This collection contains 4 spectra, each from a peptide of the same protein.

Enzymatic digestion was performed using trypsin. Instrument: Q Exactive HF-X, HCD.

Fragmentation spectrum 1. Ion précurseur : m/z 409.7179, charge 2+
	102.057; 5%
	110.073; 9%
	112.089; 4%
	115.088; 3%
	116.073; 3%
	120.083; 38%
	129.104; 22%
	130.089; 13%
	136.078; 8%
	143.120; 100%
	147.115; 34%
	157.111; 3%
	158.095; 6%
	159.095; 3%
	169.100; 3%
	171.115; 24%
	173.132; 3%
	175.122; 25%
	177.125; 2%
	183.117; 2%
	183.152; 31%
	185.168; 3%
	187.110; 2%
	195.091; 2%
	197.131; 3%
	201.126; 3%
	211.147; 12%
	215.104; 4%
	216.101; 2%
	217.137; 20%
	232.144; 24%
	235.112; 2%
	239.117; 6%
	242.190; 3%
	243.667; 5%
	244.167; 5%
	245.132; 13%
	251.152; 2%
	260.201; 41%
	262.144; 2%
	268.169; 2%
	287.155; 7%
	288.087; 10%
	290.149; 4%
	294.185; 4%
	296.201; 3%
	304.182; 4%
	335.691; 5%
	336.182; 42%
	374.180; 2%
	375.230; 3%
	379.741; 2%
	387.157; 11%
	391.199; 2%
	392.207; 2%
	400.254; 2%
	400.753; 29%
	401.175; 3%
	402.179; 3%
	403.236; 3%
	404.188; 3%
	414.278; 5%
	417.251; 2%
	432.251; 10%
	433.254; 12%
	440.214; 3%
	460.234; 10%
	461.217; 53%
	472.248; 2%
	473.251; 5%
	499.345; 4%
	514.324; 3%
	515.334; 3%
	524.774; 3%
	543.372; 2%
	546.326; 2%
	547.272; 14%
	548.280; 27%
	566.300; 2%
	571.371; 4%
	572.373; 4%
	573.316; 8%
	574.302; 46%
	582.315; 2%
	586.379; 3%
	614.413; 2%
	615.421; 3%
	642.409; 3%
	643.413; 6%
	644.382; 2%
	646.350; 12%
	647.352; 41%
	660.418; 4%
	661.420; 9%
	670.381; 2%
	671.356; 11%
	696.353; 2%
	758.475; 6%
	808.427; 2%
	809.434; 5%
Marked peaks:
- y1 +R, 175.122
- y2 +G, 232.144
- y5 +GGN(deam), 461.217
- y6 +L, 574.302
- y7 +P, 671.356
- y7^2+, 336.182
- b2 +FP, 245.132
- y1-18, 157.111
- y1-17, 158.095
- a2, 217.137
- PLG internal, 268.169
- R-17 immonium, 112.089
- F immonium, 120.083
Rank 1: FPLGGN(deam)GR (0.95)

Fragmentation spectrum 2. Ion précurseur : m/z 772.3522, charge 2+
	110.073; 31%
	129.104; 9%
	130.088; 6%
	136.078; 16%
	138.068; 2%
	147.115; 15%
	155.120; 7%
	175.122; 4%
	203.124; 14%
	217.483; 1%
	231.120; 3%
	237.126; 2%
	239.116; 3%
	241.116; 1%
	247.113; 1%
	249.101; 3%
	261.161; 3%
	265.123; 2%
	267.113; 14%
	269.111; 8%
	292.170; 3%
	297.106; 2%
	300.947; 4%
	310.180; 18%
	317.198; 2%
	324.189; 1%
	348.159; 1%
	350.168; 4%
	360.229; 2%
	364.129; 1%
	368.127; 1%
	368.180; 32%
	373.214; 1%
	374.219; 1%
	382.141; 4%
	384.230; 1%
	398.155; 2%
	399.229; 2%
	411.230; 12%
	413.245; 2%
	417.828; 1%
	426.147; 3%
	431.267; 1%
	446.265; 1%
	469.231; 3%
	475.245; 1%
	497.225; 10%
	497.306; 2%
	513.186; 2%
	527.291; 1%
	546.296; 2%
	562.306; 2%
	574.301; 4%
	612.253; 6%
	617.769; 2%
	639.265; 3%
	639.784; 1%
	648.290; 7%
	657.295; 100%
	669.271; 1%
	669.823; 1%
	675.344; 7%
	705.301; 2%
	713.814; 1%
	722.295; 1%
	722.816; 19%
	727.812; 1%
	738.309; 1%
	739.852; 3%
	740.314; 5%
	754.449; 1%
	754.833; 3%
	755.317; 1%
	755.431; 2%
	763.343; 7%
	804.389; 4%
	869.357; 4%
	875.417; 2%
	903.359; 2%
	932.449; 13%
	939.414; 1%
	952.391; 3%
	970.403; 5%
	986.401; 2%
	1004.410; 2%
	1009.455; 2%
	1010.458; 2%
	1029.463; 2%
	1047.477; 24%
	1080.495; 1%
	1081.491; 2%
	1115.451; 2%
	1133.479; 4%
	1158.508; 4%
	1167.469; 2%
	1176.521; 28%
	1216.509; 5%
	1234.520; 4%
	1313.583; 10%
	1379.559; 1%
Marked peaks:
- y1 +K, 147.115
- y2 +Y, 310.180
- y3 +T, 411.230
- y4 +Y, 574.301
- y5 +T, 675.344
- y6 +E, 804.389
- y8 +GA, 932.449
- y9 +N(deam), 1047.477
- y10 +E, 1176.521
- y11 +H, 1313.583
- y11^2+, 657.295
- y12^2+ +M, 722.816
- b2 +VM, 231.120
- b3 +H, 368.180
- b4 +E, 497.225
- b5 +N(deam), 612.253
- b6 +G, 669.271
- b7 +A, 740.314
- b8 +E, 869.357
- b9 +T, 970.403
- b10 +Y, 1133.479
- b11 +T, 1234.520
- b11^2+, 617.769
- y1-18, 129.104
- y1-17, 130.088
- y2-18, 292.170
- y9-18, 1029.463
- y10-18, 1158.508
- y11-18^2+, 648.290
- y12-18^2+, 713.814
- b3-18, 350.168
- b9-18, 952.391
- b11-18, 1216.509
- a2, 203.124
- a4, 469.231
- prec-18^2+, 763.343
- TY-28 internal, 237.126
- HE-28 internal, 239.116
- MH-28 internal, 241.116
- TY-18 internal, 247.113
- HE-18 internal, 249.101
- TY internal, 265.123
- HE internal, 267.113
- MH internal, 269.111
- HEN(deam)-18 internal, 364.129
- HEN(deam) internal, 382.141
- MHE internal, 398.155
- MHEN(deam) internal, 513.186
- H immonium, 110.073
- Y immonium, 136.078
Rank 1: VMHEN(deam)GAETYTYK (0.99)

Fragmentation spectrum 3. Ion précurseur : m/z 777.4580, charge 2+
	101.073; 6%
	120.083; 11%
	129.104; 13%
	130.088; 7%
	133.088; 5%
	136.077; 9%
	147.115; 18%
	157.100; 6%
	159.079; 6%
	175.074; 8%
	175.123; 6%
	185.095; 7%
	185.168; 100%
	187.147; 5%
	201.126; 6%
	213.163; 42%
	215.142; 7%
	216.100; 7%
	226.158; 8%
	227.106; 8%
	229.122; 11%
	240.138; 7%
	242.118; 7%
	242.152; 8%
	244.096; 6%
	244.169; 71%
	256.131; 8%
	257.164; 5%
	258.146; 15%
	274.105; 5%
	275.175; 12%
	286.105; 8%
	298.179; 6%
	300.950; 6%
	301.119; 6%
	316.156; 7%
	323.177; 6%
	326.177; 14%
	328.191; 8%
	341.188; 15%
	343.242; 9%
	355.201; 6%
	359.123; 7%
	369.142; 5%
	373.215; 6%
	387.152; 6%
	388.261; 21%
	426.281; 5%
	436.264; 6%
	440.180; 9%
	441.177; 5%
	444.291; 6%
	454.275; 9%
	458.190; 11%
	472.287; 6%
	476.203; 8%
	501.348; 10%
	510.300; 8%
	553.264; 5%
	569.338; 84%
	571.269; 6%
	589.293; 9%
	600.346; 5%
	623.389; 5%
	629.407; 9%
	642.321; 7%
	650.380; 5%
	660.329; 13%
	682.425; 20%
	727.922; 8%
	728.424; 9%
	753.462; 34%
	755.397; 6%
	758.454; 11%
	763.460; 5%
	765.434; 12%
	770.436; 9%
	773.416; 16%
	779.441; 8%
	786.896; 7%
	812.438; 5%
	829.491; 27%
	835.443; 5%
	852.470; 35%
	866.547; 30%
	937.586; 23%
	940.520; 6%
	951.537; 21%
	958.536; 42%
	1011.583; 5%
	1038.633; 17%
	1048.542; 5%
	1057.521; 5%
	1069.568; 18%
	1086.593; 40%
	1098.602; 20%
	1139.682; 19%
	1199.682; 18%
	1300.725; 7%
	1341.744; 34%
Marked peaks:
- y1 +K, 147.115
- y2 +P, 244.169
- y3 +V, 343.242
- y4 +E, 472.287
- y5 +P, 569.338
- y6 +L, 682.425
- y7 +A, 753.462
- y8 +L, 866.547
- y9 +A, 937.586
- y10 +T, 1038.633
- y11 +T, 1139.682
- y13 +N(deam)S, 1341.744
- y14^2+ +L, 727.922
- b2 +VL, 213.163
- b3 +N(deam), 328.191
- y1-18, 129.104
- y1-17, 130.088
- y2-18, 226.158
- y4-18, 454.275
- a2, 185.168
- LN(deam)S internal, 316.156
- PEV internal, 326.177
- y14^2+ iso1, 728.424
Rank 1: VLN(deam)STTALALPEVPK (0.99)

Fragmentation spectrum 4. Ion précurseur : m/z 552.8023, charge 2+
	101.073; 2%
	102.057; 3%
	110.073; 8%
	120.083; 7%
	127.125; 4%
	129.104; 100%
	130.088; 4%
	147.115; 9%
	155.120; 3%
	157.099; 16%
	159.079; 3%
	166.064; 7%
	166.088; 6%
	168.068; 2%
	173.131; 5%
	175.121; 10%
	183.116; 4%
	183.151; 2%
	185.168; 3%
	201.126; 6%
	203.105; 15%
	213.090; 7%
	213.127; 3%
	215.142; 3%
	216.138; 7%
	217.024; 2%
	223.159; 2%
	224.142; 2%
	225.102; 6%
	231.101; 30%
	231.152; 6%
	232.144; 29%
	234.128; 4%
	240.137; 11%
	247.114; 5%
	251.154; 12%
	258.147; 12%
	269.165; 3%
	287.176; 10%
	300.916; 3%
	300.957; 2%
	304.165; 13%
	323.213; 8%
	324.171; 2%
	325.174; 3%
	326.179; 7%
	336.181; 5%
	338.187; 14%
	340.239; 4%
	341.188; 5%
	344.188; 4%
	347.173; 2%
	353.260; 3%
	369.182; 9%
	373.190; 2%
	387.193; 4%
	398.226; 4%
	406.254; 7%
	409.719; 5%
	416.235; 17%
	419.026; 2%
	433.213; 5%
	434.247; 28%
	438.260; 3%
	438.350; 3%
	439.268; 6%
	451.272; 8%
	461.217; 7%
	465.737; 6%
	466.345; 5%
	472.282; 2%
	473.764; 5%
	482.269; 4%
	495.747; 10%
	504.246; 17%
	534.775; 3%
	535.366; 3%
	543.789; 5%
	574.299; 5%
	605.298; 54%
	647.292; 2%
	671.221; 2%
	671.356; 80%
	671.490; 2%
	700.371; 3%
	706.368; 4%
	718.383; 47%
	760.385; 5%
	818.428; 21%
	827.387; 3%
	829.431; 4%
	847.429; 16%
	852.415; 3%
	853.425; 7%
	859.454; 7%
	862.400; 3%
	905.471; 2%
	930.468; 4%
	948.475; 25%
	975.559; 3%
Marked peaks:
- y1 +R, 175.121
- y2 +G, 232.144
- y3 +N(deam), 347.173
- y5 +GG, 461.217
- y6 +L, 574.299
- y7 +P, 671.356
- y7^2+, 336.181
- y8 +F, 818.428
- y8^2+, 409.719
- y9^2+ +K, 473.764
- b2 +AS, 159.079
- b3 +K, 287.176
- b4 +F, 434.247
- b3-18, 269.165
- b4-18, 416.235
- prec-18^2+, 543.789
- F immonium, 120.083
Rank 1: ASKFPLGGN(deam)GR (0.98)

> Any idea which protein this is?
Dihydrolipoyl dehydrogenase (lpdA, A0A1D2LH46, Brochothrix thermosphacta).

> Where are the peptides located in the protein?
VMHENGAETYTYK (129-141), VLNSTTALALPEVPK (163-177), ASKFPLGGNGR (377-387), FPLGGNGR (380-387).

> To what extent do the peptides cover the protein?
Out of 467 residues, 39; that is 8%.